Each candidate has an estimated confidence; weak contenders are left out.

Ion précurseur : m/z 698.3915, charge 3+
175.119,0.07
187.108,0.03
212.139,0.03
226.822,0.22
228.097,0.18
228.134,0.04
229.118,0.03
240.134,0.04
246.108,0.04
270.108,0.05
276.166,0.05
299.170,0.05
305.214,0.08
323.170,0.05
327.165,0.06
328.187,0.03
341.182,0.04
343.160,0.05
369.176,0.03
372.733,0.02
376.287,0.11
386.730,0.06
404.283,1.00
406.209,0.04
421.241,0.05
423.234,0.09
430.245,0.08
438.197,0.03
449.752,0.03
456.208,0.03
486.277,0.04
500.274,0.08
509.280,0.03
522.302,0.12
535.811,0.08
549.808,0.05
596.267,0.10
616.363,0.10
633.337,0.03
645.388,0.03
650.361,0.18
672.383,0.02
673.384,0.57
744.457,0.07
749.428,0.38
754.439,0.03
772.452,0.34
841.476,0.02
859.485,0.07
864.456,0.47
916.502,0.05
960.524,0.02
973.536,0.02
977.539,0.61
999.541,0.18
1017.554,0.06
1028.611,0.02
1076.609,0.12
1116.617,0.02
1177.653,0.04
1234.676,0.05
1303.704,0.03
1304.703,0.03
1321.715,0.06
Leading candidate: [TMTpro]-VPN[Deamidated]GVSGTVIDVQVFTR (high)
Molecular formula: C87[13C]7H154N22[15N]2O29
Mass error: +1.8 ppm
Intensity explained: 82%
Bonds covered: 15 of 16
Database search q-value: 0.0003
Order taken from the database: P2-N3
Ion assignments:
y1	175.119
y2	276.166
y3	423.234
y4	522.302
y5	650.361
y6	749.428
y7	864.456
y8	977.539
y9	1076.609
y10	1177.653
y11	1234.676
y12	1321.715
b1	404.283
b3	616.363
b4	673.384
b5	772.452
b6	859.485
b7	916.502
b8	1017.554
b9	1116.617
y3-NH3	406.209
y5-NH3	633.337
y12-H2O	1303.704
b5-H2O	754.439
b6-H2O	841.476
b8-H2O	999.541
a1	376.287
a4	645.388
a5	744.457
internal VS	187.108
internal SGT-H2O	228.097
internal VQ	228.134
internal ID	229.118
internal SGT	246.108
internal PN[Deamidated]G	270.108
internal VID	328.187
internal DVQ	343.160
internal PN[Deamidated]GV	369.176
internal PN[Deamidated]GVS	456.208
intact tag	305.214
y12-H2O+i	1304.703

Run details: Digestion enzyme: trypsin. Mass spectrometer: Orbitrap Fusion Lumos.